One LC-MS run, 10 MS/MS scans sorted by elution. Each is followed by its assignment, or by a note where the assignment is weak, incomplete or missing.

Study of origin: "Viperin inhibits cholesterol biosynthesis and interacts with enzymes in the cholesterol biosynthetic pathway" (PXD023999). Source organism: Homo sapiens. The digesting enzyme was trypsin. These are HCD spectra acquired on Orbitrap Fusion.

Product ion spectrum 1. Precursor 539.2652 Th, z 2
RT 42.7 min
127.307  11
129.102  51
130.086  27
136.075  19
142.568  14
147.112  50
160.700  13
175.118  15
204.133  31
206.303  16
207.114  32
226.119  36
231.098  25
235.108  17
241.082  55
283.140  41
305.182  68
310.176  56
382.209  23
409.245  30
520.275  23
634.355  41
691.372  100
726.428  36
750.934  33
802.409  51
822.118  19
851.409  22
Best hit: none found

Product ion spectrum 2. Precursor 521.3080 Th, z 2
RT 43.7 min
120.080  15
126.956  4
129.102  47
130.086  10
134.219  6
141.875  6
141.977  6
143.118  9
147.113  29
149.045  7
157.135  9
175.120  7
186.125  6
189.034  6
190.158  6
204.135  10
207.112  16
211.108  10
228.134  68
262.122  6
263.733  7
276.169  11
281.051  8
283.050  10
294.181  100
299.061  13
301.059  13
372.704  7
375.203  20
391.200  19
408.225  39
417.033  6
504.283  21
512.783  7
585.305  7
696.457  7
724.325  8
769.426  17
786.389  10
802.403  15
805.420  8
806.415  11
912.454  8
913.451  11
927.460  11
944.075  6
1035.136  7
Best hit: not identified

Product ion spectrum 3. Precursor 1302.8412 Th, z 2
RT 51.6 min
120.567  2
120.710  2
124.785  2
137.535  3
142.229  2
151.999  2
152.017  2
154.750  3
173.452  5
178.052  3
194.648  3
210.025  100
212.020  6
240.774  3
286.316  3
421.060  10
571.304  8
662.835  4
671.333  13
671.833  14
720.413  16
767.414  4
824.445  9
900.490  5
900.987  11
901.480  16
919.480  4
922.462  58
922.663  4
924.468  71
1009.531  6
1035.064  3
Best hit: no peptide assigned

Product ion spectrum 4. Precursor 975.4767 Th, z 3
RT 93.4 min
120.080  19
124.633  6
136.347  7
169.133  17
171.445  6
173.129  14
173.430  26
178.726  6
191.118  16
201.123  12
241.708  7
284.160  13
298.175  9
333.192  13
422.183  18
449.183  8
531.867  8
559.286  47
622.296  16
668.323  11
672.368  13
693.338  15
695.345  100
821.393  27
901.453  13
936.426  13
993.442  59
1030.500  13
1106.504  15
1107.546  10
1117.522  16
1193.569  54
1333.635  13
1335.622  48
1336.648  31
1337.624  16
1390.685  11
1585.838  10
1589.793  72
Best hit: no reliable match

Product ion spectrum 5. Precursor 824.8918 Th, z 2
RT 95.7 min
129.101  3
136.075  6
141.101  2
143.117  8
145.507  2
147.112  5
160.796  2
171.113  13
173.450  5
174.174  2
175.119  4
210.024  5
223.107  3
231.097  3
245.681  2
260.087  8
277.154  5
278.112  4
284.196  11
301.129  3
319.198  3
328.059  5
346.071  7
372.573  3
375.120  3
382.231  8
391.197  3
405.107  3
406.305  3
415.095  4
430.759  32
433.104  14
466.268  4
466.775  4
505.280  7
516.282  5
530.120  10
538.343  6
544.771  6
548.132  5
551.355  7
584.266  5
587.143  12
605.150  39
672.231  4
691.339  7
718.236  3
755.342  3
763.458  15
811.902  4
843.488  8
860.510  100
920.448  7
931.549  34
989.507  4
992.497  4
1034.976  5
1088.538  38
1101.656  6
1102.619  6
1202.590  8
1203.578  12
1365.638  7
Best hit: no reliable match
Part of the spectrum fits: AVIYNPATQADWTAK (2+, m/z 824.92): 147.112 = y1+, 171.113 = b2+, 284.196 = b3+, 319.198 = y3+, 505.280 = y4+, 691.339 = y6+, 920.448 = y8+, 1088.538 = y10+, 1365.638 = y12+

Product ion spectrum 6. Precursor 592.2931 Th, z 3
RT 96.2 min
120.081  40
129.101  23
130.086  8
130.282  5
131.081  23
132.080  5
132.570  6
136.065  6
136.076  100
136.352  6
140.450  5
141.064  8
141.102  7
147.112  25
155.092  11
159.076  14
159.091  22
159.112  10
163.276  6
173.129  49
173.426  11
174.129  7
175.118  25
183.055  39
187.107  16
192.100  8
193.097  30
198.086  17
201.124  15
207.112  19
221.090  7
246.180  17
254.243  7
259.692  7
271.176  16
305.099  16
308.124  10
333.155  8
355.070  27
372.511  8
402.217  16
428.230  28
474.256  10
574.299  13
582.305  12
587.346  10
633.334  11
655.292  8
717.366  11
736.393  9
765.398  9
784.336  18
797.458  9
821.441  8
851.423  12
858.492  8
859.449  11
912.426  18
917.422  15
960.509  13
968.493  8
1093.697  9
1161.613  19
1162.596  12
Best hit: no peptide assigned

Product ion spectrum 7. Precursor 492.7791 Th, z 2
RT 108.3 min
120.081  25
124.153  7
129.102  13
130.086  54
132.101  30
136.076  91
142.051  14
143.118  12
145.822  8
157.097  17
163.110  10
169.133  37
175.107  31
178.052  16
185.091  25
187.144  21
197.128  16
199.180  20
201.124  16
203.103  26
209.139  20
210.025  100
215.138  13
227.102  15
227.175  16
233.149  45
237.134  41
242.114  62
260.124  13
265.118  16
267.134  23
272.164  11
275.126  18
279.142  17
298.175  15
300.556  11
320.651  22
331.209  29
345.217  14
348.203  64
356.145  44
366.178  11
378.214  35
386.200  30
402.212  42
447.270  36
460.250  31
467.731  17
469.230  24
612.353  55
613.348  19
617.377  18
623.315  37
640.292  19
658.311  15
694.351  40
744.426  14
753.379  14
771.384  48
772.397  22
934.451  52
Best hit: no peptide assigned

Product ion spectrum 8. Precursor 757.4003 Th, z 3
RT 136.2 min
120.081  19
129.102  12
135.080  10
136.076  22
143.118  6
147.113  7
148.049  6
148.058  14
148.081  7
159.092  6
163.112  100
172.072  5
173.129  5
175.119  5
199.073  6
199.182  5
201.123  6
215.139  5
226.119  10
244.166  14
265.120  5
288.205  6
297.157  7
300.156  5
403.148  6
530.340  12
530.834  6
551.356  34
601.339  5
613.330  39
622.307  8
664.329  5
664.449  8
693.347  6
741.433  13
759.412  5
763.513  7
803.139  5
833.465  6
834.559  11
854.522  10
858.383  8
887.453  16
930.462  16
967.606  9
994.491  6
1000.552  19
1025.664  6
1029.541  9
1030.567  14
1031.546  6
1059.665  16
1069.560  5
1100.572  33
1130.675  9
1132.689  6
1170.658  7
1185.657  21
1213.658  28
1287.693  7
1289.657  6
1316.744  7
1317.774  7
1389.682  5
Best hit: none found

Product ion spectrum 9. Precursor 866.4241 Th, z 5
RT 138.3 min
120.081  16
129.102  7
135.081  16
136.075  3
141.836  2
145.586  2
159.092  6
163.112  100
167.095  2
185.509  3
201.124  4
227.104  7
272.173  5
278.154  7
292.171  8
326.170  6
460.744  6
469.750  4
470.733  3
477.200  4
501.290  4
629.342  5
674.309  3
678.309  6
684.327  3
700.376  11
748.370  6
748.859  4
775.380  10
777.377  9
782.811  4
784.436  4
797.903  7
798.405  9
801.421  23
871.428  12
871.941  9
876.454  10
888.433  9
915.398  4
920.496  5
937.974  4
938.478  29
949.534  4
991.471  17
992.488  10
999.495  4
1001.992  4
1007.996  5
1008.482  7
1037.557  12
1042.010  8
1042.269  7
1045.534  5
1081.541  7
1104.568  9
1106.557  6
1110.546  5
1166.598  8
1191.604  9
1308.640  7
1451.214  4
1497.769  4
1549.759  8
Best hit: no confident match

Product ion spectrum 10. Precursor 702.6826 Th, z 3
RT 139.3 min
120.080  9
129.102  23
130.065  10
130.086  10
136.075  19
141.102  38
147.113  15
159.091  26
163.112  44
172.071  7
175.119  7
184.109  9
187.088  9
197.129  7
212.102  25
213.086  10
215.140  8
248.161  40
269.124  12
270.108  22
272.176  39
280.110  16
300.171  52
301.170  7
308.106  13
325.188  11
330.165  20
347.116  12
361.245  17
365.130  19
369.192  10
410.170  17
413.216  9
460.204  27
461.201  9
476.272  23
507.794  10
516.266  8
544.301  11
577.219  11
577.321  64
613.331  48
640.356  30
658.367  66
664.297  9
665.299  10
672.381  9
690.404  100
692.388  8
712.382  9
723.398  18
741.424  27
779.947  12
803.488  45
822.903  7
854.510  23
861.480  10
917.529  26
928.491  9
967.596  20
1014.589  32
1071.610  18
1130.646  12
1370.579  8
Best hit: unassigned